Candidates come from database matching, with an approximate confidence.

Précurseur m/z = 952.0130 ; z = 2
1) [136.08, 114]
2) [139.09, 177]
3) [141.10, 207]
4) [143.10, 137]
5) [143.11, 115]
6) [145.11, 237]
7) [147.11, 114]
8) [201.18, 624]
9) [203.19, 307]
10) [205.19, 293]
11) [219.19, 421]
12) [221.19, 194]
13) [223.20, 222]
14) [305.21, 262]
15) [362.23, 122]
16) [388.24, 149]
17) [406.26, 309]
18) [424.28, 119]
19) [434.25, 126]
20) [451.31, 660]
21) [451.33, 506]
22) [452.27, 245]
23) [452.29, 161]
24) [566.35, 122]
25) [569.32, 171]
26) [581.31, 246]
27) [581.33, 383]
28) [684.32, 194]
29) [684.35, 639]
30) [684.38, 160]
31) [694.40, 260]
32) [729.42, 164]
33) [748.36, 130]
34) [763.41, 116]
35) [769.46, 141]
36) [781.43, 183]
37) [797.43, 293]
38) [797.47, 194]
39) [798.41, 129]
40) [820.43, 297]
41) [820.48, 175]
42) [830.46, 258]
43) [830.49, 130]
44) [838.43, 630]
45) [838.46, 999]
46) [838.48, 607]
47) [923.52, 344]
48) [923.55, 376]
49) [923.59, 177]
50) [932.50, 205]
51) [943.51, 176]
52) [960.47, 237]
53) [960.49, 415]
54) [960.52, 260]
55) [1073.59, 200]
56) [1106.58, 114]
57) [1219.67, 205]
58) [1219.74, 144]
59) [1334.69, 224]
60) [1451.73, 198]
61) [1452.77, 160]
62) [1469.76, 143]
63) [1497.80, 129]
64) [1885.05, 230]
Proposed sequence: (+304.21)-TYDLYITYDK(+304.21) [99%]
Theoretical neutral mass: 1902.0236 Da
Precursor error: -6.4 ppm
Matched intensity: 28%
Backbone bonds with an ion: 9 of 9
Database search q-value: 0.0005
From protein: Ubiquitin-like-conjugating enzyme ATG3 (ATG3, A0ABI7X8A8)
Location: 218-227
Species: Felis catus
Fragment assignments: 451.31 is y1+, 684.35 is b3+, 960.49 is b5+, 406.26 is b1+, 797.43 is b4+, 305.21 is tag ion, 830.46 is y4+, 1334.69 is y8+, 932.50 is a5+, 1219.67 is y7+, 1073.59 is b6+, 943.51 is p-NH3++, 569.32 is b2+, 729.42 is y3+, 1497.80 is y9+, 566.35 is y2+, 136.08 is imm. Y

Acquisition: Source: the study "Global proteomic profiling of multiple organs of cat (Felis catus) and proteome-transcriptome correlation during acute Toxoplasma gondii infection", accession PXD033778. This sample is of Felis catus origin. Tissue lysed in urea/thiourea, trypsin digestion, 8-plex iTRAQ labelling, SCX into 20 fractions, nanoLC on C18, TripleTOF 5600 data-dependent acquisition. Recorded for this sample: time: 7 days post-infection. The proteins underwent trypsin digestion. Data acquired on TripleTOF 5600.